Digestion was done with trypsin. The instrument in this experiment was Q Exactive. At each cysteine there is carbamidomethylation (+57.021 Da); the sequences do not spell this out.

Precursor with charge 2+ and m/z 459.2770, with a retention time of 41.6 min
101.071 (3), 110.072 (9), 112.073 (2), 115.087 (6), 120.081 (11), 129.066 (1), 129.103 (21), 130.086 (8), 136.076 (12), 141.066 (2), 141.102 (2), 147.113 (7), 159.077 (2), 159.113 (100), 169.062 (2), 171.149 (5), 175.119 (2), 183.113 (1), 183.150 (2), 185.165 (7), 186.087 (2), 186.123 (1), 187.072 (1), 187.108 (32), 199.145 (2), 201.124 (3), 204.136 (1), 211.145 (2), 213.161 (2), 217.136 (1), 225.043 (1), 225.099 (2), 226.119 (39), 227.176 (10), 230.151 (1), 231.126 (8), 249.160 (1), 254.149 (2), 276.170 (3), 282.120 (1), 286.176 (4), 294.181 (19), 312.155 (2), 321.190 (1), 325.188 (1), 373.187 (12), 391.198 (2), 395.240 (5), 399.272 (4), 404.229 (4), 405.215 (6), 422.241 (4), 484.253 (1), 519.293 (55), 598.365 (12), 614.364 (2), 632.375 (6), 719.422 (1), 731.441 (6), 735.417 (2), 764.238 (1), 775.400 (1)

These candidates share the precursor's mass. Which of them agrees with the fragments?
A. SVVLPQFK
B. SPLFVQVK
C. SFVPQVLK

A, that is, SVVLPQFK. Ion matches (b and y): 8 for A, 1 for B and 1 for C.

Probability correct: 99%
Assignments: 159.113 = a2, 519.293 = y4, 226.119 = int(PQ), 187.108 = b2, 129.103 = y1-H2O, 294.181 = y2, 373.187 = int(PQF), 120.081 = imm F, 130.086 = y1-NH3, 185.165 = int(VL-CO), 147.113 = y1, 405.215 = y3-NH3, 731.441 = y6, 632.375 = y5, 171.149 = int(VV-CO), 286.176 = b3, 422.241 = y3, 404.229 = y3-H2O, 276.170 = y2-H2O, 101.071 = imm Q, 183.150 = int(LP-CO), 199.145 = int(VV), 213.161 = int(VL), 211.145 = int(LP)